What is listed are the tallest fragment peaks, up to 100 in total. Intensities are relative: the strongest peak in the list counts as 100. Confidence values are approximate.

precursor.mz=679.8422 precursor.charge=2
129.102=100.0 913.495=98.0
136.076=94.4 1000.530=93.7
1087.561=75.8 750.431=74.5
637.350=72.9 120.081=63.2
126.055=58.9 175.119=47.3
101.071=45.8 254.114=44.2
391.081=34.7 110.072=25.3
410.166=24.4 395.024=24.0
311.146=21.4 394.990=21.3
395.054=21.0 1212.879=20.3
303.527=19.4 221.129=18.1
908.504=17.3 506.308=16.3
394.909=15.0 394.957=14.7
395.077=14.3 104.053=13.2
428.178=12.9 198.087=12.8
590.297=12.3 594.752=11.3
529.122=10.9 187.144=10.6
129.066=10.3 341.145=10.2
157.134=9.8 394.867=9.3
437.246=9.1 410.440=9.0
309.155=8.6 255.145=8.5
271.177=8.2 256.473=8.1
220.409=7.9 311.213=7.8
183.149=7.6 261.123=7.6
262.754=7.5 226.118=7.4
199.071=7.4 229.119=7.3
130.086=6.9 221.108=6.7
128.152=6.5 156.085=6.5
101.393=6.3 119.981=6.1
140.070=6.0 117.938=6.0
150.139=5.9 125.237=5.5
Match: (ac)-TQSSYLMAFIR - firm
PTMs: acetylation on the N-terminus | Monoisotopic mass: 1357.6700 Da | Precursor error: -0.1 ppm | Bonds covered: 7 of 10 | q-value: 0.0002 | Protein: Exocyst complex component Sec8 (A0A3Q0KDL3) | Residues: 2-12 | Protein's organism: Schistosoma mansoni | Neutral mass: 1357.670 Da
Fragment ions:
y1+ 175.12
y4+ 506.31
y5+ 637.35
y6+ 750.43
y7+ 913.50
y8+ 1000.53
y9+ 1087.56
y2-NH3+ 271.18
b2-H2O+ 254.11
b3-H2O+ 341.15
b4-H2O+ 428.18
Q immonium 101.07
M immonium 104.05
F immonium 120.08
Y immonium 136.08

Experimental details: In terms of species, the sample is from Schistosoma mansoni. Sample details: material: esophageal fragment; time: adult, 45 days after mouse infection. The protein sample was treated with trypsin for digestion.